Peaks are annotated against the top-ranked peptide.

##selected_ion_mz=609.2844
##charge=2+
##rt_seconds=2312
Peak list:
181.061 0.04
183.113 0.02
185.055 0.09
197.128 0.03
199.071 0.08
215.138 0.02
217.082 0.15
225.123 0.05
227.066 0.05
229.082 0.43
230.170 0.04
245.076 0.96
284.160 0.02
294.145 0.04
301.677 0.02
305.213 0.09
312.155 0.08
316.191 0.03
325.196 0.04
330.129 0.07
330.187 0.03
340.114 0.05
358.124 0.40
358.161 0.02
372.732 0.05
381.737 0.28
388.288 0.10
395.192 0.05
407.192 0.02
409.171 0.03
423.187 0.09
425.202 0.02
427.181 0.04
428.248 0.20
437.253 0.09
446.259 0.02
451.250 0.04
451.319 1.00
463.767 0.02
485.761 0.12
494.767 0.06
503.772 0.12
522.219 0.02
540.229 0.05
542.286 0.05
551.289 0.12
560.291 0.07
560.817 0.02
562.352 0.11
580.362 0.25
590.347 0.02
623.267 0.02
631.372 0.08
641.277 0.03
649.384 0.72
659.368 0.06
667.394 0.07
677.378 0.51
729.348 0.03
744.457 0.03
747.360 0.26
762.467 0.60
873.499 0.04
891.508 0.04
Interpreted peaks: 451.319 y(1) +K[+304.2071]; 580.362 y(2) +E; 747.360 y(3) +S[+79.9663]; 229.082 b(2) +[+42.0106]-AD; 358.124 b(3) +E; 562.352 y(2)-H2O; 649.384 y(3)-H3PO4; 729.348 y(3)-H2O; 762.467 y(4)-H3PO4; 381.737 y(4)-H3PO4++; 891.508 y(5)-H3PO4; 446.259 y(5)-H3PO4++; 503.772 y(6)-H3PO4++; 340.114 b(3)-H2O; 540.229 b(5)-H3PO4; 330.129 a(3); 560.291 parent-H3PO4++; 217.082 internal DE-CO; 227.066 internal DE-H2O; 245.076 internal DE; 358.161 internal DEL; 305.213 tag ion
Best candidate: [+42.0106]-ADELS[+79.9663]EK[+304.2071] (confidence 0.99)
Formula: C42[13C]7H82N9[15N]2O22P; Error: -0.5 ppm; Matched intensity: 69%; Bonds covered: 5 of 6; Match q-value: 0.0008; From protein: Caveolin-1 (CAV1, Q03135); Residues: 33-39; Organism: Homo sapiens; Order taken from the database: A1-D2

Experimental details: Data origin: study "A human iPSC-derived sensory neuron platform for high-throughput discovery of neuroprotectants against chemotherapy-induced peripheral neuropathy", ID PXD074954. Derived from Homo sapiens. Recorded for this sample: run type: fraction series; extract: Fe-NTA phosphopeptide enrichment; fraction: 5. Protein cleavage by trypsin. Fragmentation: HCD; instrument: Orbitrap Ascend.